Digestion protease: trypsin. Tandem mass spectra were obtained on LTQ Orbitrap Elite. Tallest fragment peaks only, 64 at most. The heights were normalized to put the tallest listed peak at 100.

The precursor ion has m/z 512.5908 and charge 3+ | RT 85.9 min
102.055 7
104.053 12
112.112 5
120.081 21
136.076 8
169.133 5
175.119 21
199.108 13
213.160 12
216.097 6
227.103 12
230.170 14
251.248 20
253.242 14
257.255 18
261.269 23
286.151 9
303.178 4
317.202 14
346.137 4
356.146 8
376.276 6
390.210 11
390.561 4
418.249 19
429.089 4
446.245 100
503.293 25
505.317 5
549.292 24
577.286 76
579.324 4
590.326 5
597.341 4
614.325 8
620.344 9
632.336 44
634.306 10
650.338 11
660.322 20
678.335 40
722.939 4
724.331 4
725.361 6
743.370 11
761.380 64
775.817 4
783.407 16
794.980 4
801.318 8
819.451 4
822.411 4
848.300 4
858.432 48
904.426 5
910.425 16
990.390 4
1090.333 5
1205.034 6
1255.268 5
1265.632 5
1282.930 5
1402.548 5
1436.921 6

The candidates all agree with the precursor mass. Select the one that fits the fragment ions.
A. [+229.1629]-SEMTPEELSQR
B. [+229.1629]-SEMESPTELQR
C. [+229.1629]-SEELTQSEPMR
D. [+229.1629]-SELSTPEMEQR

A
Compare the matched b and y ions: 12 for A, 5 for B, 3 for C and 4 for D.

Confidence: 99%
Assigned peaks: {"175.119": "y_1", "303.178": "y_2", "390.210": "y_3", "503.293": "y_4", "632.336": "y_5", "761.380": "y_6", "858.432": "y_7", "317.202": "b_1", "446.245": "b_2", "577.286": "b_3", "678.335": "b_4", "904.426": "b_6", "286.151": "y_2-NH3", "614.325": "y_5-H2O", "743.370": "y_6-H2O", "660.322": "b_4-H2O", "418.249": "a_2", "549.292": "a_3", "650.338": "a_4", "199.108": "TP internal", "216.097": "SQ internal", "227.103": "PE internal", "356.146": "PEE internal", "102.055": "Imm-E", "104.053": "Imm-M", "230.170": "cleaved tag"}